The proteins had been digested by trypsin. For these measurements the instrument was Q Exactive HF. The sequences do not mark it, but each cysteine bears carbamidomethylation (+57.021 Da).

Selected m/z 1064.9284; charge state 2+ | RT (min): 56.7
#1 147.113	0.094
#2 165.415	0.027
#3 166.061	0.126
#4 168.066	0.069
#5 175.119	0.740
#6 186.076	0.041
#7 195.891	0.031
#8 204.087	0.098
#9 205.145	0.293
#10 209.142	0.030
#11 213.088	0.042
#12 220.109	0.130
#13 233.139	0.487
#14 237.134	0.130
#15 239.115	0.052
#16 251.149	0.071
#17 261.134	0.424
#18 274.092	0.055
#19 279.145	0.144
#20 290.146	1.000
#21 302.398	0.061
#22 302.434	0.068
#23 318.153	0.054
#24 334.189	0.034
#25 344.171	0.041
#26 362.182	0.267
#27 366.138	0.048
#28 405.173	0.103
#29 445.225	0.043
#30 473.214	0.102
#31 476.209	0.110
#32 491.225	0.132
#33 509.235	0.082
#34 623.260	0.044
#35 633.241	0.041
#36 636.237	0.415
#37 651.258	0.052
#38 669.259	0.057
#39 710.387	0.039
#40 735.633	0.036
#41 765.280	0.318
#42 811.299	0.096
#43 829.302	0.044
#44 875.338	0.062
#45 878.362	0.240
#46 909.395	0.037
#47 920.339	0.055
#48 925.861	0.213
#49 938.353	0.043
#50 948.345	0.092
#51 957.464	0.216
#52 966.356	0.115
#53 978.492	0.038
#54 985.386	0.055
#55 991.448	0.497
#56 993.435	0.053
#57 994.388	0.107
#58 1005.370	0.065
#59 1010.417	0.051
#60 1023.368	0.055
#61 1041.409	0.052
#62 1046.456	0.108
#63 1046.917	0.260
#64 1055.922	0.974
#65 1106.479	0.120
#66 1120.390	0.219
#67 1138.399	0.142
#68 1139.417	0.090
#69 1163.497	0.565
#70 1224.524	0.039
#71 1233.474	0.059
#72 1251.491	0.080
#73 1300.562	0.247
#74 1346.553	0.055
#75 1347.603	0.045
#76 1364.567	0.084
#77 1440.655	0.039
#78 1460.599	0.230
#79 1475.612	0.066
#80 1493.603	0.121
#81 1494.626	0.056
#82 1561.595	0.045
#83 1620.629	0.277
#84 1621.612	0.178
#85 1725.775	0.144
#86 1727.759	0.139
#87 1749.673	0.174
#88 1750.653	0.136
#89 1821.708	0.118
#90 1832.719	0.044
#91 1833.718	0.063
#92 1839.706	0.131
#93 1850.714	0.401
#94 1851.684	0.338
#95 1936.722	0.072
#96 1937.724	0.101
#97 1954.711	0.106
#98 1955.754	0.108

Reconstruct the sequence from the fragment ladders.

For the precursor at m/z 1064.9284 in charge state 2+, the neutral mass is 2127.842 Da.

y series (read from the C-terminus; start 19.018, water plus a proton):
y1 175.119: +156.101 = R
y2 290.146: +115.027 = D
y3 405.173: +115.027 = D
y4 476.209: +71.036 = A
y5 636.237: +160.028 = C(+57.02)
y6 765.280: +129.043 = E
y7 878.362: +113.082 = L/I
y8 991.448: +113.086 = L/I
y9 1106.479: +115.031 = D
y10 1163.497: +57.018 = G
y11 1300.562: +137.065 = H
y12 1460.599: +160.037 = C(+57.02)
y13 1620.629: +160.030 = C(+57.02)
y14 1749.673: +129.044 = E
y15 1850.714: +101.041 = T
From the last y ion to the whole peptide (MH+): 278.14 = a gap (residues unknown)

We read the b series from the N-terminus, starting from a proton (1.007):
b(n) 279.145: +278.138 = a gap (residues unknown)
b(n) 509.235: +230.090 = a gap that may be E + T, or M + V (this step gives no order)
b(n) 669.259: +160.024 = C(+57.02)
b(n) 829.302: +160.043 = C(+57.02)
b(n) 966.356: +137.054 = H
b(n) 1023.368: +57.012 = G
b(n) 1138.399: +115.031 = D
b(n) 1251.491: +113.092 = L/I
b(n) 1364.567: +113.076 = L/I
b(n) 1493.603: +129.036 = E
b(n) 1839.706: +346.103 = a gap that may be C(+57.02) + W (this step gives no order)
How far from the last b ion to MH+ minus water? 271.13 = a gap that may be D + R (this step gives no order)

Combined: [278.138 Da]TECCHGDLLECADDR. These steps give only the mass of each gap. L is written for L/I.

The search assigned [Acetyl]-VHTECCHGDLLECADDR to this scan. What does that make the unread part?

Gap 278.138 -> [Acetyl]-VH (278.138)
Whole peptide: calculated 2127.841 Da, measured 2127.842.

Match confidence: 0.85
Matched peaks:
  175.12 y1
  239.12 int HT
  251.15 a2
  261.13 b2-H2O
  279.15 b2
  290.15 y2
  362.18 b3-H2O
  405.17 y3
  476.21 y4
  491.23 b4-H2O
  509.24 b4
  636.24 y5
  651.26 b5-H2O
  669.26 b5
  765.28 y6
  811.30 b6-H2O
  829.30 b6
  875.34 y14 2+
  878.36 y7
  925.86 y15 2+
  948.35 b7-H2O
  966.36 b7
  985.39 y16-H2O 2+
  991.45 y8
  994.39 y16 2+
  1005.37 b8-H2O
  1023.37 b8
  1055.92 parent-H2O 2+
  1106.48 y9
  1120.39 b9-H2O
  1138.40 b9
  1163.50 y10
  1233.47 b10-H2O
  1251.49 b10
  1300.56 y11
  1346.55 b11-H2O
  1364.57 b11
  1460.60 y12
  1475.61 b12-H2O
  1493.60 b12
  1620.63 y13
  1749.67 y14
  1821.71 b15-H2O
  1832.72 y15-H2O
  1833.72 y15-H2O iso1
  1839.71 b15
  1850.71 y15
  1936.72 b16-H2O
  1937.72 b16-H2O iso1
  1954.71 b16